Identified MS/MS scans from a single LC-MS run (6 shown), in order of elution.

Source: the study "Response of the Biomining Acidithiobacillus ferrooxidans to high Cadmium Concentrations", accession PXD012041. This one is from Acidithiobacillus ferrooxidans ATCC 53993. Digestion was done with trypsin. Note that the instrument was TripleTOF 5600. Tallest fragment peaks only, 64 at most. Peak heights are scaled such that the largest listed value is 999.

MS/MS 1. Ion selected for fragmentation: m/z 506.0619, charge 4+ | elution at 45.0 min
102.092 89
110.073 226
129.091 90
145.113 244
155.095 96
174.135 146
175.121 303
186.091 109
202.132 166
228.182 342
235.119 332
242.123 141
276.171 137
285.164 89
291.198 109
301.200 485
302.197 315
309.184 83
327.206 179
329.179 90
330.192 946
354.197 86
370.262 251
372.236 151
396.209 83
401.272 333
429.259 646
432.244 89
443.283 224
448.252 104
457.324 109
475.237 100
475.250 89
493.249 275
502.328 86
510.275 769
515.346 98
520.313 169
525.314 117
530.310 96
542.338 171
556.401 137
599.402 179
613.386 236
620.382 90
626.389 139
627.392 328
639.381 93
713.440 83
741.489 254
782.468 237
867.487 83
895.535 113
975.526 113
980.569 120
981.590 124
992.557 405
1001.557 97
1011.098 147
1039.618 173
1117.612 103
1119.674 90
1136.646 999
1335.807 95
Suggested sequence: [iTRAQ4plex]-GQVLAK[iTRAQ4plex]PGSIK[iTRAQ4plex]PHTR
ID confidence: confident
Mass error: -4.3 ppm | Measured neutral mass: 2020.218 Da | Order not shown by the fragments: G8-I10, P12-H13
Matched peaks: immonium H = 110.07, a1 = 174.14, y1 = 175.12, b1 = 202.13, internal-PH = 235.12, y2 = 276.17, a2 = 302.20, b2 = 330.19, internal-K[iTRAQ4plex]P = 370.26, b3 = 429.26, internal-LAK[iTRAQ4plex] = 457.32, y4-NH3 = 493.25, y4 = 510.28, y8++ = 520.31, b4-NH3 = 525.31, b4 = 542.34, b5 = 613.39, b10++ = 620.38, y5 = 782.47, y8 = 1039.62, y9 = 1136.65

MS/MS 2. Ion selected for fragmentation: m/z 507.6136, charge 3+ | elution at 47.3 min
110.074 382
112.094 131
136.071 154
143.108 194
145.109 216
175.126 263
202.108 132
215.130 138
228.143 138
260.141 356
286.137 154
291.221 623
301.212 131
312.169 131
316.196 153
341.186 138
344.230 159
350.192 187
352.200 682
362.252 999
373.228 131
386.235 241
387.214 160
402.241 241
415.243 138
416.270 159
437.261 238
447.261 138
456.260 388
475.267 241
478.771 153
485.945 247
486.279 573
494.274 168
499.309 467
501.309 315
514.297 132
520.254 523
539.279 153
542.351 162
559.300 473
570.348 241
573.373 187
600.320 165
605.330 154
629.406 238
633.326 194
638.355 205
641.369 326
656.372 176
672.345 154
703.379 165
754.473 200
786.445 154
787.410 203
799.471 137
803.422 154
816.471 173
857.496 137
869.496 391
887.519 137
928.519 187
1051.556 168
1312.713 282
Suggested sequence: [iTRAQ4plex]-GNK[iTRAQ4plex]DIGM[Oxidation]VGLGR
ID confidence: fairly confident
Mass error: -12.8 ppm | Measured neutral mass: 1519.819 Da | Order not shown by the fragments: G1-D4, G9-R12
Matched peaks: tag ion = 145.11, b4++ = 352.20, y4 = 402.24, b6++ = 437.26, p-CH4SO+++ = 486.28, y5 = 501.31, b3-H2O = 570.35, y7-CH4SO = 641.37, b4 = 703.38, b5 = 816.47

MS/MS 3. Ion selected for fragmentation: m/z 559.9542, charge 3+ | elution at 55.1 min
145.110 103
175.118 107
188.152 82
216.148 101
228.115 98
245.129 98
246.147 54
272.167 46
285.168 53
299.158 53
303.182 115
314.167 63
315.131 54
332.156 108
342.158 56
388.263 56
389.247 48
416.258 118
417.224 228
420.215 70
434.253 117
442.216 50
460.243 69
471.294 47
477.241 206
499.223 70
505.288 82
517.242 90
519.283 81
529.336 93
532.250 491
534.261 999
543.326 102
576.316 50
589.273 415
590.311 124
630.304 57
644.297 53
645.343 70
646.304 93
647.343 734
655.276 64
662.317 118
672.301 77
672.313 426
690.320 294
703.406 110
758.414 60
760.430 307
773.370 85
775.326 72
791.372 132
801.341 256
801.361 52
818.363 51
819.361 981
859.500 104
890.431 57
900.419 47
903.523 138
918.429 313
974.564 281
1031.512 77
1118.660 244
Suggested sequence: [iTRAQ4plex]-ASNDGTEVIIGGASSR
ID confidence: confident
Mass error: -2.6 ppm | Measured neutral mass: 1676.841 Da | Order not shown by the fragments: A13-S15
Matched peaks: tag ion = 145.11, y1 = 175.12, a1 = 188.15, b1 = 216.15, y2-NH3 = 245.13, b2-H2O = 285.17, b2 = 303.18, y3-NH3 = 332.16, b3 = 417.22, y4 = 420.22, y5 = 477.24, y6-NH3 = 517.24, b4 = 532.25, y6 = 534.26, b5 = 589.27, y7 = 647.34, b6-H2O = 672.31, b6 = 690.32, y8 = 760.43, b7-H2O = 801.34, b7 = 819.36, y9 = 859.50, a8 = 890.43, b8-H2O = 900.42, b8 = 918.43, b9 = 1031.51
Looks chimeric with: [iTRAQ4plex]-FAAAASEQSQPIASR, charge 3, m/z 559.96; its peaks: b3 = 434.25, b4 = 505.29, y5 = 543.33, y7 = 758.41

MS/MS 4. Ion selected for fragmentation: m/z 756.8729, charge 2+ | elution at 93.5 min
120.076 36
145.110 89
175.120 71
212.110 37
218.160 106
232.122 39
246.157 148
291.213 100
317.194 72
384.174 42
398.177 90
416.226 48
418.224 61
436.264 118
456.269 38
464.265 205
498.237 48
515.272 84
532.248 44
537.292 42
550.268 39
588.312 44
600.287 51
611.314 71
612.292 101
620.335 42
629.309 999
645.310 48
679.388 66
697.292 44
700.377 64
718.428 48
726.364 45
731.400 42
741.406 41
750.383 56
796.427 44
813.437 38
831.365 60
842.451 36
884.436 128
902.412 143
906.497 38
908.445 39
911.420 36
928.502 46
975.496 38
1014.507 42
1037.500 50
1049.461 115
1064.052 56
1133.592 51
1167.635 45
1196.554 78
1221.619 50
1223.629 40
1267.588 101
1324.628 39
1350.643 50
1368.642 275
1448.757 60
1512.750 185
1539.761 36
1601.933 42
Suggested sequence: [iTRAQ4plex]-TAFFASDPNWGR
ID confidence: confident
Mass error: +2.2 ppm | Measured neutral mass: 1511.731 Da | Order not shown by the fragments: S6-D7, P8-N9, W10-G11
Matched peaks: tag ion = 145.11, y1 = 175.12, a1 = 218.16, b1 = 246.16, b2 = 317.19, y3 = 418.22, a3 = 436.26, b3 = 464.27, y5-NH3 = 612.29, y5 = 629.31, y7 = 831.37, b7 = 884.44, y8 = 902.41, y9 = 1049.46, y10 = 1196.55, y11 = 1267.59

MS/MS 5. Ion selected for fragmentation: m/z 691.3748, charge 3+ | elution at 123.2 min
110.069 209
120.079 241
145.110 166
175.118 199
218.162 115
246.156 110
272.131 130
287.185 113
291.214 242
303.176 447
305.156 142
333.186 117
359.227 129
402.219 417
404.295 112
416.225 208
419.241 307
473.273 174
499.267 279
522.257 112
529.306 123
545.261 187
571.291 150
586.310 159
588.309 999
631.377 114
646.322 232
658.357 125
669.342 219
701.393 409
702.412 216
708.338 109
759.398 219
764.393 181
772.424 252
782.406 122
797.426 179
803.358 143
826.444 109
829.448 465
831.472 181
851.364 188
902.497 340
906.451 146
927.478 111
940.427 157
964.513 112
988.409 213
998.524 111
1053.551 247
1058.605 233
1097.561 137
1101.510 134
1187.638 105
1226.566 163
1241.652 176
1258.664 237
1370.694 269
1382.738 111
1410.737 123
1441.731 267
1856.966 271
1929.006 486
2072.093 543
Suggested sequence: [iTRAQ4plex]-AAEELRAEGVAEALVPFR
ID confidence: confident
Mass error: -7.6 ppm | Measured neutral mass: 2071.103 Da | Order not shown by the fragments: G9-V10, L14-V15, P16-F17
Matched peaks: immonium F = 120.08, tag ion = 145.11, y1 = 175.12, b2 = 287.19, y2-NH3 = 305.16, y3-NH3 = 402.22, b3 = 416.23, y3 = 419.24, b8-NH3++ = 499.27, b4 = 545.26, y5 = 631.38, b5 = 658.36, y6 = 702.41, b6-NH3 = 797.43, y7 = 831.47, y8 = 902.50, b9-H2O = 1053.55, y10 = 1058.61, y11 = 1187.64, b11 = 1241.65, y12 = 1258.66, b12 = 1370.69, b13 = 1441.73, y17 = 1856.97

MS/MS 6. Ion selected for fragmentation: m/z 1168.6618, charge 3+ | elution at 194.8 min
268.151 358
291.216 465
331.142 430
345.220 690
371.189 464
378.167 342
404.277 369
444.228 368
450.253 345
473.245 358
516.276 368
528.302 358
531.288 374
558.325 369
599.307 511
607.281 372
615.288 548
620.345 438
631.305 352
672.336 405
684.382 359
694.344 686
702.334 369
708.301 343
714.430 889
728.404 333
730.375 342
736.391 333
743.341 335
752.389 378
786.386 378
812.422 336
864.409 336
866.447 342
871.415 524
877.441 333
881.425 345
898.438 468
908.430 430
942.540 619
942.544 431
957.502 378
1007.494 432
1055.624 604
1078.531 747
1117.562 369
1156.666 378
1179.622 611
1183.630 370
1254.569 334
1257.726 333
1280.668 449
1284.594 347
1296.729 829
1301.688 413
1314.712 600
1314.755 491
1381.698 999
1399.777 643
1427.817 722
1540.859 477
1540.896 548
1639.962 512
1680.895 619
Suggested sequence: [iTRAQ4plex]-GRVAAETLITTGLIVLAGEITTTAVVDYADVAR
ID confidence: fairly confident
Mass error: +7.6 ppm | Measured neutral mass: 3502.964 Da | Order not shown by the fragments: G1-E6, T7-L8, L16-G18, E19-I20, V26-D27, A29-D30, V31-R33
Matched peaks: y3 = 345.22, internal-VAAE = 371.19, y5 = 531.29, y6 = 694.34, b13++ = 714.43, b6 = 728.40, y15++ = 812.42, y8 = 908.43, b8 = 942.54, y9 = 1007.49, b9 = 1055.62, y10 = 1078.53, b10 = 1156.67, y11 = 1179.62, b11 = 1257.73, y12 = 1280.67, b12-H2O = 1296.73, b12 = 1314.76, y13 = 1381.70, b13 = 1427.82, b14 = 1540.90, b15 = 1639.96